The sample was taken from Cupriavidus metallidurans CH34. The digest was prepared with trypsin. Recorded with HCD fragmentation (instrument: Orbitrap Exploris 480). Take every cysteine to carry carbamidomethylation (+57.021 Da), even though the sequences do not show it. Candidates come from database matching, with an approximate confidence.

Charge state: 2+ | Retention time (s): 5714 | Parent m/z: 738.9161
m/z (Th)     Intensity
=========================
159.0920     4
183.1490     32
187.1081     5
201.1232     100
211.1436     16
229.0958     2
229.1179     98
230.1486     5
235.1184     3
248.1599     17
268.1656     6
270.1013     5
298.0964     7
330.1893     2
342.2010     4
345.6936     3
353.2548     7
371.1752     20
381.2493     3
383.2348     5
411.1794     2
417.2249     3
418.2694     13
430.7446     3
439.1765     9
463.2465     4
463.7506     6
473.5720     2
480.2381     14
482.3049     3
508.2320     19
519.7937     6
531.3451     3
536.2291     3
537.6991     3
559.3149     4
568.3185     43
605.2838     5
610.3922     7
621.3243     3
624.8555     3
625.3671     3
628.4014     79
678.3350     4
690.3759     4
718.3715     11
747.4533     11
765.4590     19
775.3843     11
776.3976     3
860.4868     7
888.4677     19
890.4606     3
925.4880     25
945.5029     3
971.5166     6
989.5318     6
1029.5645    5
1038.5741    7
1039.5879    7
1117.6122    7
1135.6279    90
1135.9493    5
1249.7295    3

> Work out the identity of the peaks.
248.16 [y2], 418.27 [y4], 531.35 [y5], 628.40 [y6], 765.46 [y7], 383.23 [y7^2+], 925.49 [y8], 463.25 [y8^2+], 1038.57 [y9], 519.79 [y9^2+], 1135.63 [y10], 568.32 [y10^2+], 624.86 [y11^2+], 229.12 [b2], 342.20 [b3], 230.15 [y2-H2O], 610.39 [y6-H2O], 747.45 [y7-H2O], 1117.61 [y10-H2O], 559.31 [y10-H2O^2+], 201.12 [a2], 183.15 [int IP-CO], 211.14 [int IP], 235.12 [int HP], 268.17 [int PIG], 270.10 [int CH-CO], 298.10 [int CH], 371.18 [int PLC], 381.25 [int PIGL], 411.18 [int LCH], 508.23 [int PLCH], 605.28 [int PLCHP], 718.37 [int PLCHPI]

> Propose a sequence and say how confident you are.
  DLIPLCHPIGLTK | secure, 99%